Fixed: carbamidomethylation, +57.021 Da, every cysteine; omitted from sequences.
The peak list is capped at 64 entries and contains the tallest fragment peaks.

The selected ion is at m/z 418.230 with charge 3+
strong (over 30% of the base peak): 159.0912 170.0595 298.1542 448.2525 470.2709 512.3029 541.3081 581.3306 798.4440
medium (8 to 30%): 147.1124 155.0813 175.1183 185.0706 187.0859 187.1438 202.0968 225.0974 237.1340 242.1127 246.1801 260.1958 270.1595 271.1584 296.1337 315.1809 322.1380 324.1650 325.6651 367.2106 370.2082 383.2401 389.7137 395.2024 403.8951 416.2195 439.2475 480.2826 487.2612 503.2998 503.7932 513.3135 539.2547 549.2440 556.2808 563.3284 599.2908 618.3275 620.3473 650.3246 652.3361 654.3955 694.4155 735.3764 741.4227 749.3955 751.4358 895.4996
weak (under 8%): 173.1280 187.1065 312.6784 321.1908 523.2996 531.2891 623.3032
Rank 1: [Carbamyl]-WKPGSLASHVK, confident, 99%
Modifications: carbamylation on the N-terminus
Share of listed intensity explained: 56%
Cleavages seen: 10 of 10
Protein: Cyclin-dependent kinase 1 (CDK1, P06493)
Position in protein: 244-254
Species: Homo sapiens
Precursor neutral mass: 1251.668 Da
Peak annotations: {"y1": 147.1124, "internal PG": 155.0813, "immonium W": 159.0912, "a1": 202.0968, "internal SH": 225.0974, "internal HV": 237.1340, "internal PGS": 242.1127, "y2": 246.1801, "y5++": 271.1584, "internal ASH": 296.1337, "internal SHV": 324.1650, "internal KPGS": 370.2082, "y3": 383.2401, "internal ASHV": 395.2024, "y9-H2O++": 439.2475, "y9++": 448.2525, "y4": 470.2709, "y10-H2O++": 503.2998, "y10-NH3++": 503.7932, "y10++": 512.3029, "y5-H2O": 523.2996, "y5": 541.3081, "b5": 599.2908, "y6": 654.3955, "y7": 741.4227, "y8": 798.4440, "y9": 895.4996}

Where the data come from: The sample was obtained from Homo sapiens. Sample conditions: strain: NB4; material: cells; medium: RPMI-1640; method: label-free nanoLC-MS/MS, Q Exactive, Top10 HCD. Protease for the digest: trypsin. Tandem mass spectra were obtained by HCD.